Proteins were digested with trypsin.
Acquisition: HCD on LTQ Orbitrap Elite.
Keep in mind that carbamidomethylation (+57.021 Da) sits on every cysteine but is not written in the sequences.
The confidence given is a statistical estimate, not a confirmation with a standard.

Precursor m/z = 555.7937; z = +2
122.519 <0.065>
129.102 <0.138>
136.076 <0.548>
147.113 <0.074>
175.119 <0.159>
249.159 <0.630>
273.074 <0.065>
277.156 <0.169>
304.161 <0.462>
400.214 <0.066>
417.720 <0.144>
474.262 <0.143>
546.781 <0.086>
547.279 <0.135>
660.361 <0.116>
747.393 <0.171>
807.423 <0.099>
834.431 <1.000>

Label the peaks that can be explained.
175.12 = y1 +R, 304.16 = y2 +Q[+0.9840], 547.28 = y4 +KD, 660.36 = y5 +L, 747.39 = y6 +S, 834.43 = y7 +S, 417.72 = y7^2+, 474.26 = y8^2+ +L, 277.16 = b2 +YL, 807.42 = b7, 249.16 = a2, 546.78 = precursor-H2O^2+, 136.08 = Y immonium

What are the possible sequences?
YLSSLKDQ[+0.9840]R (prob. 99%)